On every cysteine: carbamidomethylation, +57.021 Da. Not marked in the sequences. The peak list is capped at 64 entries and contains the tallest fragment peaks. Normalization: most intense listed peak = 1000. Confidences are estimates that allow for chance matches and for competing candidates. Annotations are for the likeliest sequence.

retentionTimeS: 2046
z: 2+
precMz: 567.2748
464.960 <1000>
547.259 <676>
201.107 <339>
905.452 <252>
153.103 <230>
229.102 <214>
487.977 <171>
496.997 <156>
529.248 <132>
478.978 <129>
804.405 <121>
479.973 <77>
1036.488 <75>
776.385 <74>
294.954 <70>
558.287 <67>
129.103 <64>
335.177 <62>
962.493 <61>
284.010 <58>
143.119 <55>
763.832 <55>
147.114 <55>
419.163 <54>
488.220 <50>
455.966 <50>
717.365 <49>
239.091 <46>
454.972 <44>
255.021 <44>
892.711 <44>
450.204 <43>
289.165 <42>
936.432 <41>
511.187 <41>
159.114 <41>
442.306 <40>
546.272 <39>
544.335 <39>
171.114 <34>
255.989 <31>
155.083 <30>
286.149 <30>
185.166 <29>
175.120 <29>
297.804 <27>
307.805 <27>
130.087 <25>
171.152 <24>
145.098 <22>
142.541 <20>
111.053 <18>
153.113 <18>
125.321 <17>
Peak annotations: 147.114 = y1 +K, 335.177 = y3 +GM, 450.204 = y4 +N(deam), 547.259 = y5 +P, 717.365 = y7 +AV, 804.405 = y8 +S, 905.452 = y9 +T, 1036.488 = y10 +M, 229.102 = b2 +PM, 488.220 = b5 +TSA, 129.103 = y1-H2O, 130.087 = y1-NH3, 201.107 = a2
Peptide call: PMTSAVPN(deam)GMK
ID confidence: near certain
Mods: deamidation on N8
Molecular formula: C47H80N12O16S2
Share of listed intensity explained: 38%
Measured neutral mass: 1132.535 Da

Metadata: This sample is of Homo sapiens origin. Protease: trypsin. Spectra were acquired by HCD fragmentation.